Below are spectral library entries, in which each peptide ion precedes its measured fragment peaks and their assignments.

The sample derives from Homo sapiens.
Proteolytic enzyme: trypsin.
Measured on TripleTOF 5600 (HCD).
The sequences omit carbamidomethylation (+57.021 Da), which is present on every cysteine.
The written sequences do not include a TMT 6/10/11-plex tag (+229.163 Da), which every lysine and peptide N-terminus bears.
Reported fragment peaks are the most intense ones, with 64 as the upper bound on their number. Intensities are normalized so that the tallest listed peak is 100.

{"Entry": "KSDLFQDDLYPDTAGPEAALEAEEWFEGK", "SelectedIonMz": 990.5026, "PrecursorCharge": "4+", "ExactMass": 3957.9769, "data": [[120.08, 8, "F immonium"], [136.08, 10, "Y immonium"], [155.08, 9, "int GP"], [159.09, 14, "W immonium"], [175.12, 4], [175.16, 5], [178.33, 16], [188.16, 5], [199.11, 7, "int PE-28"], [201.09, 6, "int EA"], [213.09, 8, "int PD"], [227.10, 15, "int PE"], [230.17, 46, "whole tag"], [248.18, 6], [284.12, 8, "int GPE"], [296.12, 8, "int PDT-18"], [298.14, 11, "int PEA"], [314.14, 8, "int PDT"], [331.22, 6], [355.16, 4, "int AGPE"], [369.18, 4, "int PEAA"], [376.28, 19, "y1"], [395.25, 15, "b3^2+"], [433.30, 43, "y2"], [442.19, 4, "int PDTAG"], [444.30, 5], [447.32, 6], [515.34, 5], [525.33, 5, "b5^2+"], [548.36, 5], [562.34, 24, "y3"], [587.43, 4, "b1"], [589.35, 9, "b6^2+"], [644.38, 8], [646.87, 15, "b7^2+"], [703.86, 24], [704.38, 100, "b8^2+"], [709.41, 23, "y4"], [711.42, 7], [731.41, 7], [746.93, 7], [760.41, 7], [760.92, 47, "b9^2+"], [789.49, 11, "b3"], [802.45, 11], [824.51, 5], [828.46, 7], [833.94, 4, "b10-17^2+"], [842.45, 33, "b10^2+"], [895.49, 13, "y5"], [902.58, 4, "b4"], [915.54, 8], [948.49, 4, "b12^2+"], [949.00, 5, "b12^2+ isotope"], [1024.52, 5, "y6"], [1025.54, 4, "b14-18^2+"], [1043.59, 10], [1049.65, 4, "b5"], [1156.68, 5], [1250.62, 5], [1292.71, 5, "b7"], [1407.74, 15, "b8"], [1520.83, 9, "b9"], [1683.88, 7, "b10"]]}
ID confidence: 0.99

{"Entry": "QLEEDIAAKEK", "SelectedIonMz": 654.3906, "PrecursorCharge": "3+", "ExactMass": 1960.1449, "data": [[110.07, 10], [159.08, 6], [171.08, 5], [173.15, 7], [175.12, 11], [175.16, 6], [176.16, 7], [178.32, 6], [178.34, 8], [188.16, 9], [199.18, 6], [229.17, 5], [230.17, 100, "whole tag"], [248.18, 17], [327.16, 5], [330.23, 11, "a1"], [335.67, 24], [344.68, 6], [358.23, 20, "b1"], [359.21, 5], [376.28, 29, "y1"], [392.21, 6], [433.30, 42], [471.31, 11, "b2"], [473.26, 9], [490.28, 5], [502.83, 5, "y5^2+"], [504.33, 19], [505.32, 11, "y2"], [559.37, 8, "y6^2+"], [561.36, 28], [600.36, 14, "b3"], [601.32, 19], [648.39, 23, "precursor-18^3+"], [660.35, 9], [670.34, 26], [687.34, 6], [688.35, 66], [729.40, 7, "b4"], [773.44, 16], [776.49, 6], [783.42, 12], [800.43, 7], [801.43, 79], [802.45, 13], [834.45, 12], [844.42, 36, "b5"], [847.52, 7], [886.52, 5], [902.01, 6], [902.52, 23], [914.51, 50], [933.61, 6, "y4"], [935.50, 11], [957.51, 8, "b6"], [960.60, 7], [1004.65, 6, "y5"], [1027.59, 6], [1028.55, 9, "b7"], [1099.59, 5, "b8"], [1150.62, 5], [1151.65, 7], [1152.68, 8], [1646.86, 6]]}
ID confidence: 0.99

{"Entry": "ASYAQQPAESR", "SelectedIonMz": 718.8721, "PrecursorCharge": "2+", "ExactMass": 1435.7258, "data": [[112.09, 7, "R-17 immonium"], [116.07, 6], [136.08, 9, "Y immonium"], [141.10, 13, "int PA-28"], [158.09, 21, "y1-17"], [169.10, 19, "int PA"], [175.12, 50, "y1"], [176.16, 7], [178.33, 16], [178.35, 16], [188.16, 19], [200.10, 13, "int AQ"], [201.09, 8, "int AE"], [202.12, 7], [208.11, 6], [223.11, 10, "int SY-28"], [227.11, 6], [230.17, 100, "whole tag"], [240.10, 7], [245.13, 20, "y2-17"], [251.10, 13, "int SY"], [257.12, 7, "int QQ"], [262.15, 80, "y2"], [273.21, 27, "a1"], [298.14, 29, "int PAE"], [301.21, 41, "b1"], [311.67, 7], [322.14, 11, "int SYA"], [356.16, 7], [360.25, 16, "a2"], [363.17, 7, "int YAQ"], [385.17, 9, "int PAES"], [388.24, 45, "b2"], [408.19, 7], [487.20, 6], [499.25, 9], [523.31, 27, "a3"], [533.29, 7, "b3-18"], [542.26, 29, "y5-17"], [551.30, 65, "b3"], [559.29, 40, "y5"], [593.27, 6], [594.34, 9], [622.34, 75, "b4"], [639.37, 21], [670.32, 7, "y6-17"], [687.34, 6, "y6"], [709.87, 7, "precursor-18^2+"], [722.41, 21, "a5"], [750.40, 66, "b5"], [767.43, 26], [815.40, 12, "y7"], [850.47, 15], [878.46, 32, "b6"], [886.44, 15, "y8"], [1049.51, 9, "y9"], [1136.54, 24, "y10"], [1137.53, 7], [1207.58, 17], [1261.60, 11], [1262.59, 16], [1278.61, 26], [1279.61, 64], [1282.64, 7]]}
ID confidence: 0.99